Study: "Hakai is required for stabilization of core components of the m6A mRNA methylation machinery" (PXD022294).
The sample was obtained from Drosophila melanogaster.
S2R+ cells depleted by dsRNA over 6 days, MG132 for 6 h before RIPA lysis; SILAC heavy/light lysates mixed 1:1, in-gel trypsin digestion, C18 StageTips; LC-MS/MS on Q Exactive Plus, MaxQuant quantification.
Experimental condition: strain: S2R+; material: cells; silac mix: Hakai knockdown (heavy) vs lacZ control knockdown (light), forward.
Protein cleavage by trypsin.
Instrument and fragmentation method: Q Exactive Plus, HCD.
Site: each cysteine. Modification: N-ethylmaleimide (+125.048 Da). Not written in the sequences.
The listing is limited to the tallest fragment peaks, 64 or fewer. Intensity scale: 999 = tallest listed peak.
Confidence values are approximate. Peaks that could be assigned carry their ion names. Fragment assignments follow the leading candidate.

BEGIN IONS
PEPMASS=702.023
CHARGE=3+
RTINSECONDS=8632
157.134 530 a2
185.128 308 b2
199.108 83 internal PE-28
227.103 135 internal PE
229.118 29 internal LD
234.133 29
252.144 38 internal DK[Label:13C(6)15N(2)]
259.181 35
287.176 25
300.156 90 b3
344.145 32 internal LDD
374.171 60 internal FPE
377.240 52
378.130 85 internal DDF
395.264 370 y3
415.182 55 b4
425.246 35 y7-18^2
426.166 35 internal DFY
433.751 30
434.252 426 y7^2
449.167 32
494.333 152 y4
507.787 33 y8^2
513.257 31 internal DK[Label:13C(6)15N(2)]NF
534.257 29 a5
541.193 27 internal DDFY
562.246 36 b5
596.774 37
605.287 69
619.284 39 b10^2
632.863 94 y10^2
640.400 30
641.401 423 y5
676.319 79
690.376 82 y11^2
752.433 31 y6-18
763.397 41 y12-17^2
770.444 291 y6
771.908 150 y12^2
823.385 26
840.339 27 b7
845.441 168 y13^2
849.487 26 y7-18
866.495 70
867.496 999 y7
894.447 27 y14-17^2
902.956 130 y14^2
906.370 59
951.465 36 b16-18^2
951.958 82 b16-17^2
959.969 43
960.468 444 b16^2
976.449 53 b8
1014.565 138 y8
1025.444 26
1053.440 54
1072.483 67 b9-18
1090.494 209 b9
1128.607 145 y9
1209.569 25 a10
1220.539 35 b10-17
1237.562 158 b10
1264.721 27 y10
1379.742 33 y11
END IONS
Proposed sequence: ALDDFYDK[Label:13C(6)15N(2)]NFPEFVPLR[Label:13C(6)15N(4)]
Chance of being right: 0.99
Calculated mass: 2103.0432 Da
Intensity explained: 90%
Backbone bonds with an ion: 14 of 16
Protein's organism: Drosophila melanogaster
Precursor neutral mass: 2103.047 Da
Stretches of unproven order: A1-L2, P15-L16